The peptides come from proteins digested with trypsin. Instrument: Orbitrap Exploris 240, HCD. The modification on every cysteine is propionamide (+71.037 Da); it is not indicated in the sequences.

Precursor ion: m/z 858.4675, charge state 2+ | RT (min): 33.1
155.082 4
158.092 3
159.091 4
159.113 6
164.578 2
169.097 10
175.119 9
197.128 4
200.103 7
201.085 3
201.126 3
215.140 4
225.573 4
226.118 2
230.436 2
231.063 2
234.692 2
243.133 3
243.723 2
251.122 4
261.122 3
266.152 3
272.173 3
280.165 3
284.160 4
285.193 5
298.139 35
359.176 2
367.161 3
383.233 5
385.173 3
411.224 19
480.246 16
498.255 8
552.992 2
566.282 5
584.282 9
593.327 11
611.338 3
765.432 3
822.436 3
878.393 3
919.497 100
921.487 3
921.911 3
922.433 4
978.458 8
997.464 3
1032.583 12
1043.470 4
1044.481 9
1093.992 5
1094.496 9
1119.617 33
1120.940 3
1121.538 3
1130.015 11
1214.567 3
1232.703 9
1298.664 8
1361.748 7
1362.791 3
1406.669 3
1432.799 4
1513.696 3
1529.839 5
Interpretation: SVPAEISIPSFGALTAR, probability 0.98
Formula: C77H126N20O24
Precursor error: -2.9 ppm
Bond coverage: 9 of 16
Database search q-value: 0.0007
Peptide ends: one end was not made by the enzyme
Marked peaks: 175.119 y1, 822.436 y8, 919.497 y9, 1032.583 y10, 1119.617 y11, 1232.703 y12, 1361.748 y13, 1432.799 y14, 1529.839 y15, 765.432 y15++, 284.160 b3, 158.092 y1-NH3, 169.097 b2-H2O, 266.152 b3-H2O, 159.113 a2, 197.128 int VP, 201.085 int AE, 201.126 int IS, 215.140 int LT, 243.133 int EI, 298.139 int PAE, 411.224 int PAEI, 498.255 int PAEIS, 611.338 int PAEISI